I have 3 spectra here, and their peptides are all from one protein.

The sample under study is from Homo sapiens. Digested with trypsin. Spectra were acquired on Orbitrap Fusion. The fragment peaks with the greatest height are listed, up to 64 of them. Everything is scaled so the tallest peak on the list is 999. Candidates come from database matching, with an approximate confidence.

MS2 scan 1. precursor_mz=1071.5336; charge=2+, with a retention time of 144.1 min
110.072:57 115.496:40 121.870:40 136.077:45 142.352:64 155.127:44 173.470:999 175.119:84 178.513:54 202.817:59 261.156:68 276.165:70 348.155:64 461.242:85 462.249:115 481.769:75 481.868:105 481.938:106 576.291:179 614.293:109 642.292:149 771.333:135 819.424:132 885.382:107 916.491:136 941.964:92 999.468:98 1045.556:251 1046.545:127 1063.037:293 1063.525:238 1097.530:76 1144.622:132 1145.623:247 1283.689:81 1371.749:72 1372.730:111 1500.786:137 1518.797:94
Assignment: IFEDHENLVENLLNWTR 0.99
Annotated peaks: 110.072 immonium H; 175.119 y1; 261.156 b2; 276.165 y2; 462.249 y3; 576.291 y4; 614.293 a5; 642.292 b5; 771.333 b6; 819.424 y13^2; 885.382 b7; 916.491 y7; 1045.556 y8; 1063.037 precursor-NH3^2; 1097.530 b9; 1144.622 y9; 1371.749 y11; 1500.786 y12

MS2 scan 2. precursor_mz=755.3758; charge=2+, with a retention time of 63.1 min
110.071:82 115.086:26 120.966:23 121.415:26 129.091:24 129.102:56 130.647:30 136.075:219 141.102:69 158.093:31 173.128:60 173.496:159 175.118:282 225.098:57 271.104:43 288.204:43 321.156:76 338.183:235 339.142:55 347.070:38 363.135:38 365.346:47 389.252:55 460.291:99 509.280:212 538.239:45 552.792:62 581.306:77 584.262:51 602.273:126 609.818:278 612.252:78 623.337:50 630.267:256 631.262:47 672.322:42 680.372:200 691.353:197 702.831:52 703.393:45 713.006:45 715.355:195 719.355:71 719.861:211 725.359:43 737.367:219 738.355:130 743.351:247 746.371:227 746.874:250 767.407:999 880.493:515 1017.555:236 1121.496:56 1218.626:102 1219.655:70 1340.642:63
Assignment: AGYGGSHISGYATLR 0.99
Annotated peaks: 110.071 immonium H; 136.075 immonium Y; 158.093 y1-NH3; 175.118 y1; 225.098 internal-SH; 288.204 y2; 338.183 internal-SHI; 339.142 internal-GGSH; 389.252 y3; 460.291 y4; 509.280 y9^2; 552.792 y10^2; 581.306 y11^2; 602.273 a7; 609.818 y12^2; 612.252 b7-H2O; 630.267 b7; 680.372 y6; 691.353 y13^2; 715.355 a8; 719.861 y14^2; 743.351 b8; 746.371 precursor-H2O^2; 746.874 precursor-NH3^2; 767.407 y7; 880.493 y8; 1017.555 y9; 1121.496 b12; 1218.626 y12

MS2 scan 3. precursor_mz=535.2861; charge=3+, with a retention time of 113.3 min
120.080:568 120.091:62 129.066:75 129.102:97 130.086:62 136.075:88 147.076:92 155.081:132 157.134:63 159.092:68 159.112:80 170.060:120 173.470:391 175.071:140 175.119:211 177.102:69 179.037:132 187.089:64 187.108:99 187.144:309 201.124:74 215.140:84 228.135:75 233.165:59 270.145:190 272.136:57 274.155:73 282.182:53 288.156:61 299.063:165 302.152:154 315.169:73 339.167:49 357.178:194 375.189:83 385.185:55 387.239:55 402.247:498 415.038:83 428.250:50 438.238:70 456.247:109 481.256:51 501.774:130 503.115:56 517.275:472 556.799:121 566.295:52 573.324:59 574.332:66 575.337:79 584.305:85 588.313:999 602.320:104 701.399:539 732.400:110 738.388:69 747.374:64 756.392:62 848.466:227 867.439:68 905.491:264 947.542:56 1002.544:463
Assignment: SSLSVQPGFLADLNR 0.99
Annotated peaks: 120.080 immonium F; 147.076 a2; 155.081 internal-PG; 159.112 internal-SV-CO; 175.071 b2; 175.119 y1; 187.108 internal-SV; 201.124 internal-SL; 228.135 internal-VQ; 270.145 b3-H2O; 272.136 y2-NH3; 288.156 b3; 302.152 internal-PGF; 315.169 internal-SVQ; 357.178 b4-H2O; 375.189 b4; 402.247 y3; 428.250 internal-LSVQ; 456.247 b5-H2O; 501.774 y9^2; 517.275 y4; 556.799 y10-H2O^2; 584.305 b6-H2O; 588.313 y5; 602.320 b6; 701.399 y6; 738.388 b8-H2O; 756.392 b8; 848.466 y7; 905.491 y8; 1002.544 y9

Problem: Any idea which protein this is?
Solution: Ras-associated and pleckstrin homology domains-containing protein 1 (RAPH1, Q70E73).

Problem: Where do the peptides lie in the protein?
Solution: IFEDHENLVENLLNWTR (326-342), SSLSVQPGFLADLNR (1157-1171), AGYGGSHISGYATLR (1216-1230).

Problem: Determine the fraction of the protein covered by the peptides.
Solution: That is 47 of 1250 residues, so 4%.